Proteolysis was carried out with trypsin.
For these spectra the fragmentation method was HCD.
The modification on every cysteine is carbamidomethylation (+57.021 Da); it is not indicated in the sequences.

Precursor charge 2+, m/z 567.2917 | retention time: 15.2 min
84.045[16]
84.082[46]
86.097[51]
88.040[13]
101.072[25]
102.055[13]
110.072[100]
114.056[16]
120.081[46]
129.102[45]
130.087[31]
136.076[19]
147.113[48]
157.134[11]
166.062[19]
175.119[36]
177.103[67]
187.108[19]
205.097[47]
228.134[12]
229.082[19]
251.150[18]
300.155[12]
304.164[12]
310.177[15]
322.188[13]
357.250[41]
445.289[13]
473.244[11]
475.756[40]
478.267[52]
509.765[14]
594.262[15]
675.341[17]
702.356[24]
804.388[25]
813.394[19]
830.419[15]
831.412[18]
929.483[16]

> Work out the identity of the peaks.
Imm-Q-NH3 (84.05), Imm-K-NH3 (84.08), Imm-Q (101.07), Imm-H (110.07), Imm-F (120.08), y1-H2O (129.10), y1-NH3 (130.09), Imm-Y (136.08), y1 (147.11), a2 (177.10), b2 (205.10), VQ internal (228.13), b3 (304.16), y2 (310.18), y4 (478.27), y6 (702.36), y7-NH3 (813.39), y7 (830.42), y8 (929.48)

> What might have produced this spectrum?
GFVQSHPAYK - 0.99